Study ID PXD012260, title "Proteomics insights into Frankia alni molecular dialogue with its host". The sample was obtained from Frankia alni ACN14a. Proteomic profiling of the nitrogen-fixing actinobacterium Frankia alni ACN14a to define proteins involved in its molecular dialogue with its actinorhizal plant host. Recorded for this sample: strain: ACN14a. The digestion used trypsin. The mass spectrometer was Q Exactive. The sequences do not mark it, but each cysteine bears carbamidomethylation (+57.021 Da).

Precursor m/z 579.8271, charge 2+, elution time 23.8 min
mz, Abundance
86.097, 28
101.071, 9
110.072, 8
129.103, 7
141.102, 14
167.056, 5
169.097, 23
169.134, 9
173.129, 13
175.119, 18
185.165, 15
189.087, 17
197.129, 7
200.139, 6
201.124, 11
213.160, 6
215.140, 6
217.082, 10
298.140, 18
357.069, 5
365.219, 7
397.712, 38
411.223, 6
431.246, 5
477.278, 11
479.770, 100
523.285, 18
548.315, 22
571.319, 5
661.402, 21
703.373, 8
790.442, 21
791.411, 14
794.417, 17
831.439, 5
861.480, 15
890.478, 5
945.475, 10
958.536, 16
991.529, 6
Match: LSPAELASSKR
Confidence in the match: confident, 99%
PTMs: none
Mass error: -0.7 ppm
Explained intensity: 63%
Backbone bonds with an ion: 8 of 10
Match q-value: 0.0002
Protein match: site-specific DNA-methyltransferase (adenine-specific) (FRAAL4992, Q0RFV7)
Residues: 698-708
Organism: Frankia alni
Observed mass: 1157.640 Da
Order taken from the database: S8-K10
Peak annotations:
| m/z | ion |
|---|---|
| 86.10 | imm L/I |
| 141.10 | int PA-CO |
| 169.10 | int PA |
| 173.13 | a2+ |
| 175.12 | y1+ |
| 201.12 | b2+ |
| 298.14 | int PAE |
| 411.22 | int PAEL |
| 431.25 | y8++ |
| 477.28 | y4+ |
| 479.77 | y9++ |
| 523.29 | y10++ |
| 548.32 | y5+ |
| 571.32 | prec-NH3++ |
| 661.40 | y6+ |
| 790.44 | y7+ |
| 861.48 | y8+ |
| 958.54 | y9+ |